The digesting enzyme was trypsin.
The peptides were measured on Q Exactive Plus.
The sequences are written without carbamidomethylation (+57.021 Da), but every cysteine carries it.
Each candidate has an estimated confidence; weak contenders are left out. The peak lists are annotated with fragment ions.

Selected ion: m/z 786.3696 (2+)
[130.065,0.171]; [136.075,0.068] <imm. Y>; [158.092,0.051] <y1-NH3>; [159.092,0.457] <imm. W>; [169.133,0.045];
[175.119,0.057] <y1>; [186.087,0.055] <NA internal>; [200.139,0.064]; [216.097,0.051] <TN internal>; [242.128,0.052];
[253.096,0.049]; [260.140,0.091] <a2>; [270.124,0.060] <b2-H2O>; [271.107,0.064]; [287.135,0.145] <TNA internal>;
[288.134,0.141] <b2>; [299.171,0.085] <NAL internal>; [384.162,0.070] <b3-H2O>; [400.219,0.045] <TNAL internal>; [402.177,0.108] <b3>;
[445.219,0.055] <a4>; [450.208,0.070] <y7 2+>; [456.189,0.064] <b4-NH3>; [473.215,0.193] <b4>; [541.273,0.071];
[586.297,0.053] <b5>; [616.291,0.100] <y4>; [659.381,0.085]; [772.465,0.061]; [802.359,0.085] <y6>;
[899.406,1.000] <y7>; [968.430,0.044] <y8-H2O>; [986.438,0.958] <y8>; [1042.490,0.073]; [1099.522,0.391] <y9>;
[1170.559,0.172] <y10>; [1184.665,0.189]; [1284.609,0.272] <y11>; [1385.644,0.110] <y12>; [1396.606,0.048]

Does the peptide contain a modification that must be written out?
No, there is none to report.

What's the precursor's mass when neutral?
By the relation M = (m/z − 1.00728) × 2, M is 1570.725 Da.

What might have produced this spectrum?
WTNALSPGEYMFR
Confidence: firm, 99%

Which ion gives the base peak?
The signal at m/z 899.406 is annotated y7: the last 7 residues (PGEYMFR), charge 1+.

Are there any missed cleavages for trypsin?
Count: 0.